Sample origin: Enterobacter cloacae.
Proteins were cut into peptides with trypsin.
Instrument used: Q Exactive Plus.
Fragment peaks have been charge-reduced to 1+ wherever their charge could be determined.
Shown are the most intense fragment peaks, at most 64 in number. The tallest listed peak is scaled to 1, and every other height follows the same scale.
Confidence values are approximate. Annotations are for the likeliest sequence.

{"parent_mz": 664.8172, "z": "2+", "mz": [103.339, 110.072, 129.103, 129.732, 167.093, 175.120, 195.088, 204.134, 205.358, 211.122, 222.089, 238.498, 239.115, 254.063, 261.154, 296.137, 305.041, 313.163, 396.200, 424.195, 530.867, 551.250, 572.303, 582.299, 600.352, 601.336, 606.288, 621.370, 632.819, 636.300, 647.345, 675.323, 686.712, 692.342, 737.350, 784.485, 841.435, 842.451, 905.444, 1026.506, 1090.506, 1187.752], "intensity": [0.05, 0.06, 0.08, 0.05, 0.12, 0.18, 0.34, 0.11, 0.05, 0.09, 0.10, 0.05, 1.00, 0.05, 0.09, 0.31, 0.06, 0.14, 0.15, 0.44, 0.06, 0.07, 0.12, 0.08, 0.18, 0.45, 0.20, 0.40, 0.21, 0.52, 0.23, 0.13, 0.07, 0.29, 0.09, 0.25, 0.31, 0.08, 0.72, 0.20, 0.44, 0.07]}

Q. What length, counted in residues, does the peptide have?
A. 13 residues in total.

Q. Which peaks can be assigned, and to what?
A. [(204.134, "y2"), (636.300, "y6"), (737.350, "y7"), (905.444, "y9"), (1090.506, "y11"), (239.115, "b2"), (296.137, "b3"), (424.195, "b4"), (129.103, "y1-H2O"), (572.303, "y6-CH4SO"), (675.323, "b7-H2O"), (211.122, "a2"), (396.200, "a4"), (632.819, "precursor-CH4SO 2+"), (167.093, "int(HG-CO)"), (195.088, "int(HG)"), (110.072, "imm. H")]

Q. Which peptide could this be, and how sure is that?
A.
1) THGQPATPSTM(ox)GK: very strong

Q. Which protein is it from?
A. Adenylosuccinate lyase (WP5S18C02_19120, A0A6S5JIX5), residues 170 to 182 (other genes whose proteins hold it: 6).

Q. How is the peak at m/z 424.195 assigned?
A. m/z 424.195 is assigned as b4, that is, the first 4 residues (THGQ), charge 1+.